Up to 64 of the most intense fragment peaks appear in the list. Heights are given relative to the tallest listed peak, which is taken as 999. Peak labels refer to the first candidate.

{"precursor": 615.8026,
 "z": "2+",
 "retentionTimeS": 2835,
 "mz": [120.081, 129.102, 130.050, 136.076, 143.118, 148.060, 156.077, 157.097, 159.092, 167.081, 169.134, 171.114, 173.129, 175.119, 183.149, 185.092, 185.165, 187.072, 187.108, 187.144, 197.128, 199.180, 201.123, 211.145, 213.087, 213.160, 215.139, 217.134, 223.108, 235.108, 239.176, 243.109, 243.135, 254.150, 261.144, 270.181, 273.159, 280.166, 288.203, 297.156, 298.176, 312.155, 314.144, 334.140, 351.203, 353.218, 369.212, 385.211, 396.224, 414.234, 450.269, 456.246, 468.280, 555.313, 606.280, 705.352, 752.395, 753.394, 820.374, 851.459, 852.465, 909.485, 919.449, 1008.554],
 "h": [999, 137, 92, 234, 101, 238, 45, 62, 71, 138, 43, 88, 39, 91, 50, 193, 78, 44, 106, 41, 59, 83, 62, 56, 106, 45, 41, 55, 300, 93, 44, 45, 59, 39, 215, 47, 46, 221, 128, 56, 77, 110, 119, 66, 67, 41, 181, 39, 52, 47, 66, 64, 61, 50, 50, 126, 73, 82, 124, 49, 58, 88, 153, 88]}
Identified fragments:
175.119,y1 +R
606.280,y4 +WNM
705.352,y5 +V
820.374,y6 +D
919.449,y7 +V
213.087,b2 +DP
312.155,b3 +V
185.092,a2
159.092,immonium W
Sequence: DPVVDVWNMR - probable, 90%
PTMs: none | Formula: C54H83N15O16S | Precursor error: +3.5 ppm | Share of listed intensity explained: 15% | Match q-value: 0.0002 | Precursor neutral mass: 1229.591 Da | Termini: one end was not made by the enzyme

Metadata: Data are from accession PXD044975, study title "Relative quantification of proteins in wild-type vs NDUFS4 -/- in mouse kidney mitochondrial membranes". The sample was prepared from Mus musculus. Sample details: material: kidney mitochondrial membranes; genotype: wild type; health: healthy; time: age 4-5 weeks. Digestion protease: trypsin. Spectra were recorded on Q Exactive HF using HCD fragmentation.